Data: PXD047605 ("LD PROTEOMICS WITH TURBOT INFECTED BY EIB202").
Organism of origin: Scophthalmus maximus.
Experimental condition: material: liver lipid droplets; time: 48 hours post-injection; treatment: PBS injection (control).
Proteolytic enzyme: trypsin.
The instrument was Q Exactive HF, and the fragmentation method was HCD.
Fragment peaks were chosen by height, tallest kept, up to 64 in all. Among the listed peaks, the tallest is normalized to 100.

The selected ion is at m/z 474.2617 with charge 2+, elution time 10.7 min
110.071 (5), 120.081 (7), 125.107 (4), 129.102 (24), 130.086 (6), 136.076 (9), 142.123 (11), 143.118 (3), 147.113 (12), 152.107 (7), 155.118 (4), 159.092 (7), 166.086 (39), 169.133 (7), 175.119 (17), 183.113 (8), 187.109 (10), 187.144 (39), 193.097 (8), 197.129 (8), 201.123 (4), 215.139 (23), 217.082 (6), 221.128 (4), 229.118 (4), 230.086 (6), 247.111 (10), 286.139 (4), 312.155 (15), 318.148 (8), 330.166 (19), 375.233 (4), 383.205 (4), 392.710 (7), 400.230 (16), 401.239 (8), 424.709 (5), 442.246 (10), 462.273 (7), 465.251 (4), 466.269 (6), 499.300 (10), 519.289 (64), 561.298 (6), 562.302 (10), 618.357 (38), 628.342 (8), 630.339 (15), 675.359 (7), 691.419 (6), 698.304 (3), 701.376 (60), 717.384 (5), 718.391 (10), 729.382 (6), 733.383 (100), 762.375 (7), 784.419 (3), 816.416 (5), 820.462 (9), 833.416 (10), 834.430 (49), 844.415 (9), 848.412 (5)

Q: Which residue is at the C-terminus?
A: R (arginine).

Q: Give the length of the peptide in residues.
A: 9 residues in total.

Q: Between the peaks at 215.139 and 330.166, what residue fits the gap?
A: Between the peaks lies a gap of 115.027, matching aspartate (D), for which the residue mass is 115.027.

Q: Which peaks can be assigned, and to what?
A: 175.12 y1 | 183.11 internal-VT-H2O | 187.11 internal-SV | 187.14 a2 | 197.13 b2-H2O | 201.12 internal-VT | 215.14 b2 | 217.08 internal-TD | 312.16 b3-H2O | 330.17 b3 | 375.23 y3 | 462.27 y4 | 465.25 p-H2O^2 | 519.29 y5 | 618.36 y6 | 733.38 y7 | 816.42 y8-H2O | 834.43 y8

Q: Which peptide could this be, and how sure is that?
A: LTDVGSVTR
Chance of being right: 99%
Probably co-isolated: VM[Oxidation]AMVPQR/2 at m/z 474.24, with 247.11 b2 | 318.15 b3 | 400.23 y3 | 499.30 y4 | 630.34 y5 | 701.38 y6 | 848.41 y7